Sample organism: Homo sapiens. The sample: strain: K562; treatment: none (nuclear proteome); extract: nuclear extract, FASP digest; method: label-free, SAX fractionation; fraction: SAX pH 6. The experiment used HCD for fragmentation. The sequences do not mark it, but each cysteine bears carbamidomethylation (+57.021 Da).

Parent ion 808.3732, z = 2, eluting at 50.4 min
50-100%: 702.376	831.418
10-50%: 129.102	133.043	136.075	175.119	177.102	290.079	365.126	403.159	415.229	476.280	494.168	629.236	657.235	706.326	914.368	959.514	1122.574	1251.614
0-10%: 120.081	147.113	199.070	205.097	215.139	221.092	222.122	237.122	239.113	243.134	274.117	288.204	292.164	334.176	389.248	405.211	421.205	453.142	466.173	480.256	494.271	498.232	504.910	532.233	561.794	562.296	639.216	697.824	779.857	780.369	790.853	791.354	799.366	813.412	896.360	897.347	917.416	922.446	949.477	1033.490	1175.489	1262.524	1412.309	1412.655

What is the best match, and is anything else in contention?
  GFCEYKEPESTLR | 99%

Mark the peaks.
120.081	imm F
133.043	imm C(cam)
136.075	imm Y
175.119	y1
177.102	a2
205.097	b2
215.139	int TL
288.204	y2
290.079	int CE
292.164	int YK
365.126	b3
389.248	y3
421.205	int EYK
453.142	int CEY
466.173	a4
476.280	y4
480.256	y8(2+)
494.168	b4
561.794	y9(2+)
629.236	a5
639.216	b5-H2O
657.235	b5
702.376	y6
706.326	y11(2+)
779.857	y12(2+)
799.366	parent-H2O(2+)
813.412	y7-H2O
831.418	y7
896.360	b7-H2O
897.347	b7-NH3
914.368	b7
959.514	y8
1122.574	y9
1251.614	y10